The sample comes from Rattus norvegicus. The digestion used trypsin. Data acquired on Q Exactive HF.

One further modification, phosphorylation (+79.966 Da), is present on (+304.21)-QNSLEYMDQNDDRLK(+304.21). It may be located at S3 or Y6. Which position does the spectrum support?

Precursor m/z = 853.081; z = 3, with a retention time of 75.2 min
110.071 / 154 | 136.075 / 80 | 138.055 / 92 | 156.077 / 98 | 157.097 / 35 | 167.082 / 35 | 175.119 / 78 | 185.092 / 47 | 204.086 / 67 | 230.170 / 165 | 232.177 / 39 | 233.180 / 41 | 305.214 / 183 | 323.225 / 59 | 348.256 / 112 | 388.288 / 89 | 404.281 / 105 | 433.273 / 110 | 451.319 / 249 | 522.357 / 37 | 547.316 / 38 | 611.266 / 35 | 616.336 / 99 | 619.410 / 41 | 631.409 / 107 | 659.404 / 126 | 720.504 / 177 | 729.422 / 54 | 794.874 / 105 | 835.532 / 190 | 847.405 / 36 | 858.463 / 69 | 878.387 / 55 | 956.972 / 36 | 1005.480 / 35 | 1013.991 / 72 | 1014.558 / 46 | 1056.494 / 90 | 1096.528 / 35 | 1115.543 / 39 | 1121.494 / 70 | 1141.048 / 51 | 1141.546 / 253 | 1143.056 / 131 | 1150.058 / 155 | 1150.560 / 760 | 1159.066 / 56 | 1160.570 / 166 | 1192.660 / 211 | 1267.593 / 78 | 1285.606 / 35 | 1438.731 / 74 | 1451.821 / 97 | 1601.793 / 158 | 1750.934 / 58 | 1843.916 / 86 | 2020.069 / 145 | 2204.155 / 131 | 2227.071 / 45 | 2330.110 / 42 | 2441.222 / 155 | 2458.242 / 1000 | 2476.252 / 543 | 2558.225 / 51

The peptide is (+304.21)-QNS(+79.97)LEYMDQNDDRLK(+304.21); the site is S3. The evidence from y_10 at 1601.793 and y_12 at 1843.916 fits S3 and not Y6.

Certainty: 99%
Peak labels:
ion	m/z
y_1	451.319
y_3	720.504
y_4	835.532
y_7	1192.660
y_9	1438.731
y_10	1601.793
y_12	1843.916
b_1	433.273
b_2	547.316
y_13-H3PO4 2+	956.972
y_14-H3PO4 2+	1013.991
b_3-H3PO4	616.336
b_4-H3PO4	729.422
b_5-H3PO4	858.463
b_8-H3PO4	1267.593
precursor-NH3 3+	847.405
immonium Y	136.075
intact tag	305.214